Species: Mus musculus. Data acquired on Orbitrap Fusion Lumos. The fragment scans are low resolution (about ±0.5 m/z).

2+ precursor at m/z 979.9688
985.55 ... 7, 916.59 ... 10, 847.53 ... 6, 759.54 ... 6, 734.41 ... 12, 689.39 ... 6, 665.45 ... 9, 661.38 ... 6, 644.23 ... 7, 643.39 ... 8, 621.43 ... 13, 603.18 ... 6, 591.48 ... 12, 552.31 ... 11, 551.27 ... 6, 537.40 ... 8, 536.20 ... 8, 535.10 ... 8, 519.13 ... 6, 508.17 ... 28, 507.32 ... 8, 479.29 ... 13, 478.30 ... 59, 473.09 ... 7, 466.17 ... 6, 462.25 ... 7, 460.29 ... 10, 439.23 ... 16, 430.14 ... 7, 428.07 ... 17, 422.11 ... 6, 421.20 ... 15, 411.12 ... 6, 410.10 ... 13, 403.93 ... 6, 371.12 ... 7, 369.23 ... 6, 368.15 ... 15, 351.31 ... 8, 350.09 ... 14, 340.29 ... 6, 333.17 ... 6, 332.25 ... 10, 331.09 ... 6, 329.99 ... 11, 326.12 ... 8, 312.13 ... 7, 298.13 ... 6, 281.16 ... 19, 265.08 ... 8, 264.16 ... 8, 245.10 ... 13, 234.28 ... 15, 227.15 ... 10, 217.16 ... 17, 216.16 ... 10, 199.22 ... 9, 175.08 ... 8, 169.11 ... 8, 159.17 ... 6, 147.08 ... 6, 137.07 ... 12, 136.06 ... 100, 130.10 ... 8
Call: S[Phospho]PNSAILLS[Phospho]PVEIPFSK
Confidence: 95%
Formula: C83H137N19O31P2
Monoisotopic mass: 1957.9203 Da
Precursor mass error: +1.4 ppm
Share of listed intensity explained: 35%
Bond coverage: 8 of 16
From protein: Syntabulin (Sybu, Q8BHS8)
Protein's organism: Mus musculus
Residues the ladder does not order: S1-P2, N3-S4, I6-S9, P10-E12, P14-F15
Peak identities: y1 = 147.08; y2 = 234.28; y4 = 478.30; y5 = 591.48; y8 = 916.59; b2 = 265.08; b4 = 466.17; b5 = 537.40; y1-NH3 = 130.10; y2-H2O = 216.16; y2-NH3 = 217.16; y4-H2O = 460.29; y9-H3PO4 = 985.55; b3-H3PO4 = 281.16; b4-H3PO4 = 368.15; b5-H3PO4 = 439.23; b5-H2O = 519.13; b6-H3PO4 = 552.31; b7-H3PO4 = 665.45; y4+i = 479.29